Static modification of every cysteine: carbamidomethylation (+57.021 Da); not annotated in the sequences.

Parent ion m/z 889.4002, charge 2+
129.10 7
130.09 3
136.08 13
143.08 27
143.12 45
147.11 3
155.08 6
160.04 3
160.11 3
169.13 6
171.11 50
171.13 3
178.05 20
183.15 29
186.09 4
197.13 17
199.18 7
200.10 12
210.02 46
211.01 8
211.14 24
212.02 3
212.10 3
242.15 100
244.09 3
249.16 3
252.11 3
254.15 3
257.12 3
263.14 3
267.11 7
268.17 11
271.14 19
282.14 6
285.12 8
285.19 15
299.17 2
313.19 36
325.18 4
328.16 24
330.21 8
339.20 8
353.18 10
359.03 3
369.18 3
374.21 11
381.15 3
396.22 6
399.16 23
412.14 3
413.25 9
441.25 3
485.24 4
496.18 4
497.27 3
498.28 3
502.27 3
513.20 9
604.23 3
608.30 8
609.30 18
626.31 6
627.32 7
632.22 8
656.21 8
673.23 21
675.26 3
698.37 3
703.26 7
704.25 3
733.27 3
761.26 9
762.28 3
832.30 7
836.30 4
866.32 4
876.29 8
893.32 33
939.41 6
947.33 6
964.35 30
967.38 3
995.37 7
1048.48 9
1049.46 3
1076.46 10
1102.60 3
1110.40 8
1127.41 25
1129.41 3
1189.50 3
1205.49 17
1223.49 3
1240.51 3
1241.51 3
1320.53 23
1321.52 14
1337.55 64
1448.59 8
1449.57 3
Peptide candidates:
#1 GIAAQPLYAGYCNHEN	99%
Mods: only the fixed ones; Molecular formula: C77H112N22O25S; Intensity explained: 62%; Backbone bonds with an ion: 11 of 15; From protein: Beta-hexosaminidase subunit beta (HEXB, P07686); Protein positions: 540-555; Organism: Homo sapiens; Measured neutral mass: 1776.786 Da; Peptide ends: one end was not made by the enzyme
What each peak is: 136.08 imm(Y), 143.08 AA internal, 143.12 a2, 171.11 b2, 183.15 PL-CO internal, 200.10 AQ internal, 211.14 PL internal, 242.15 b3, 244.09 y2-H2O, 252.11 NH internal, 267.11 HE internal, 271.14 AAQ internal, 285.19 a4, 313.19 b4, 339.20 QPL internal, 374.21 PLY internal, 381.15 y3-H2O, 399.16 y3, 412.14 CNH internal, 413.25 a5, 441.25 b5, 496.18 y4-NH3, 502.27 QPLY internal, 513.20 y4, 656.21 y5-NH3, 673.23 y5, 836.30 y6, 876.29 y7-NH3, 893.32 y7, 947.33 y8-NH3, 964.35 y8, 1110.40 y9-NH3, 1127.41 y9, 1320.53 y11-NH3, 1337.55 y11, 1448.59 y12-NH3

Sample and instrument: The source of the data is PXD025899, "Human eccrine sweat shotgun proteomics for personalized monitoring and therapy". The sample was obtained from Homo sapiens. The sample: run type: pooled QC. Protein digestion was performed with trypsin. Instrument used: Q Exactive Plus. Fragmentation used: HCD.